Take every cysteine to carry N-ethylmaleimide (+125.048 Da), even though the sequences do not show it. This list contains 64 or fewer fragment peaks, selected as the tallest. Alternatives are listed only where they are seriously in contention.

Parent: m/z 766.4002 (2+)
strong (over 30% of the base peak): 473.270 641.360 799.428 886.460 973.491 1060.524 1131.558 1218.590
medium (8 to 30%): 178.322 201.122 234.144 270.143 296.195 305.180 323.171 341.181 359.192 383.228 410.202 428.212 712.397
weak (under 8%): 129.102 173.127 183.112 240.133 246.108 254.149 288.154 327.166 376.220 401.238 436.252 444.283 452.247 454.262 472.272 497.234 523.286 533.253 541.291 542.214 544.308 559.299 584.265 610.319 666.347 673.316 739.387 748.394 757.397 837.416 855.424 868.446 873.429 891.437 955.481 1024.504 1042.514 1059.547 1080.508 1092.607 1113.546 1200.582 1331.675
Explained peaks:
mz,ion
234.14,y(2) +SK
305.18,y(3) +A
376.22,y(4) +A
473.27,y(5) +P
544.31,y(6) +A
641.36,y(7) +P
712.40,y(8) +A
799.43,y(9) +S
886.46,y(10) +S
973.49,y(11) +S
1060.52,y(12) +S
1131.56,y(13) +A
1218.59,y(14) +S
1331.68,y(15) +L
666.35,y(15)^2+
201.12,b(2) +LS
401.24,b(4) +LS
472.27,b(5) +A
891.44,b(10)
129.10,y(1)-18
288.15,y(3)-17
359.19,y(4)-17
868.45,y(10)-18
955.48,y(11)-18
1042.51,y(12)-18
1113.55,y(13)-18
1200.58,y(14)-18
183.11,b(2)-18
296.20,b(3)-18
383.23,b(4)-18
454.26,b(5)-18
541.29,b(6)-18
873.43,b(10)-18
173.13,a(2)
444.28,a(5)
757.40,parent-18^2+
240.13,int APA
246.11,int SAS
327.17,int SAPA
Rank 1: LSLSASSSSAPAPAASK
P(correct): 99%
Close rivals: nothing close
Precursor error: -2.0 ppm
Explained intensity: 83%
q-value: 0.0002
Neutral mass: 1530.786 Da

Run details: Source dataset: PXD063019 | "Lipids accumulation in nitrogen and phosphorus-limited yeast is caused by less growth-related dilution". The study's record names Yarrowia lipolytica and Rhodotorula toruloides. Sample details: strain: IFO0880; material: cells; method: label-free data-dependent acquisition, Orbitrap Fusion Lumos. The peptides result from digestion with trypsin. Frag. method: HCD.